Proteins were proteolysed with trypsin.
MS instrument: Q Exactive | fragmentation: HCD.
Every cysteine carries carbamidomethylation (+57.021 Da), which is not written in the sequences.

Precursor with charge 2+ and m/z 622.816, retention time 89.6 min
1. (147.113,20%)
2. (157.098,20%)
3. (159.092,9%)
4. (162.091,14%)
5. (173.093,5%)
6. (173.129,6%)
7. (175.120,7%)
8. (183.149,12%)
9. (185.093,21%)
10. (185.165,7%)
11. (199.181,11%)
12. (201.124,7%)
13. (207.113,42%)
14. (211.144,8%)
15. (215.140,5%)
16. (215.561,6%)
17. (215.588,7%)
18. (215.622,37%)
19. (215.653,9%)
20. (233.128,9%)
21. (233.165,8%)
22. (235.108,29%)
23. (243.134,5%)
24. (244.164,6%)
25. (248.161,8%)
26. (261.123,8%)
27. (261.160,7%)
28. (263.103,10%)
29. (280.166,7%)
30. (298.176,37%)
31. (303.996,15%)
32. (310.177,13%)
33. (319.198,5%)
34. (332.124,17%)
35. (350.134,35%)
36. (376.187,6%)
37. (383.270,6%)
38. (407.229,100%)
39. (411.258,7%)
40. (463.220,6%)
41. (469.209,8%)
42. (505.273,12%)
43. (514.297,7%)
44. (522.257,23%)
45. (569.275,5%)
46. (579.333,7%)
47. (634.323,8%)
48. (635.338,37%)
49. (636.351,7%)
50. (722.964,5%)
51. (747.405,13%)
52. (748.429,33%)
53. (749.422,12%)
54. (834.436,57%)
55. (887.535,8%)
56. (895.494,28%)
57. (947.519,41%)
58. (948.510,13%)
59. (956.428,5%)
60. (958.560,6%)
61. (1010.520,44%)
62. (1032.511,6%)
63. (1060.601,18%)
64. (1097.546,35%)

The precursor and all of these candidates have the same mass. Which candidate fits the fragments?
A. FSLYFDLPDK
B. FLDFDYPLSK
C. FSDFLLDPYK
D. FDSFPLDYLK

Answer: C
Matched ions (b and y): 4 for A, 4 for B, 11 for C and 6 for D.

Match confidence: secure
Explained peaks: {"y3": 407.23, "y8": 1010.52, "a2": 207.11, "y5": 635.34, "b3": 350.13, "y9": 1097.55, "y6": 748.43, "b2": 235.11, "y7": 895.49, "y4": 522.26, "y1": 147.11, "b3-H2O": 332.12, "y2": 310.18, "internal DF": 263.10, "internal PY-CO": 233.13, "internal PY": 261.12, "internal FL-CO": 233.17, "internal FL": 261.16, "internal DFL": 376.19, "internal SDFL": 463.22}